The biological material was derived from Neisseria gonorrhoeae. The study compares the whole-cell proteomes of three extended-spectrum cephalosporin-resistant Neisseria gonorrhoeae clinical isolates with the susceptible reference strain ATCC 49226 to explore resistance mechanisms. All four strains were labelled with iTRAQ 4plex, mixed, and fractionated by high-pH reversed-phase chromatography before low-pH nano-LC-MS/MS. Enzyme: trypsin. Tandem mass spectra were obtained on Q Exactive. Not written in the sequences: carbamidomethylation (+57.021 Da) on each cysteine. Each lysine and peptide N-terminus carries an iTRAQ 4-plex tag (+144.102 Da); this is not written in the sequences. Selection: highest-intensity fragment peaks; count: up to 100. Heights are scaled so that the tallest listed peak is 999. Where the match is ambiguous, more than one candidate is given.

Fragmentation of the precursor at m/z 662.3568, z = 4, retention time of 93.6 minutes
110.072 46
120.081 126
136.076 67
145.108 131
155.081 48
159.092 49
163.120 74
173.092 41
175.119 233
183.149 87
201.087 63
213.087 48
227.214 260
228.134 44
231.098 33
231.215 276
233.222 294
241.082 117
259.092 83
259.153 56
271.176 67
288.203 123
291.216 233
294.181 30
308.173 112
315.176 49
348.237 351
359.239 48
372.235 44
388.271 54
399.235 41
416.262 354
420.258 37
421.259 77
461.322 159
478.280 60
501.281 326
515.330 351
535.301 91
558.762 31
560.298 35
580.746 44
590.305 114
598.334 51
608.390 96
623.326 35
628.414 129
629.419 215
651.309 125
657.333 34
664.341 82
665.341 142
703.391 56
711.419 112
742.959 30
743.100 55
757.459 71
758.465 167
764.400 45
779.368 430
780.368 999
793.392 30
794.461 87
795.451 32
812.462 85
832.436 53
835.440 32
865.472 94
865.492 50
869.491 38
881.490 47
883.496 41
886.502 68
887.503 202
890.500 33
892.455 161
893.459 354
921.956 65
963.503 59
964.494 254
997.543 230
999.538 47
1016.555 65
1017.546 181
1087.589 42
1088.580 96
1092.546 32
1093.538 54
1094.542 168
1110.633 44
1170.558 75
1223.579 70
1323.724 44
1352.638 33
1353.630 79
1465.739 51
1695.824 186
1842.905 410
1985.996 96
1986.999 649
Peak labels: immonium F (120.081) | cleaved tag (145.108) | b(1) (259.153) | y(1) (291.216) | y(2) (348.237) | b(2) (372.235) | y(3) (461.322) | b(3) (501.281) | b(4) (598.334) | y(4) (608.390) | b(5) (711.419) | b(6)-H2O (794.461) | b(6) (812.462) | b(7)-H2O (865.492) | y(7) (881.490) | b(7) (883.496) | b(8) (997.543) | b(9) (1110.633) | y(9) (1170.558)
Rank 1: NIEPLTANIVGPICETGDFLGK 0.99
PTMs: only the fixed ones | Molecular formula: C112[13C]6H192N28[15N]2O36S | Theoretical neutral mass: 2645.3978 Da | Mass error: +0.1 ppm | Intensity explained: 19% | Backbone bonds with an ion: 15 of 21 | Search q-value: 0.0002 | Observed mass: 2645.398 Da | Residues whose order the peaks leave open: V10-I13, C14-E15, T16-D18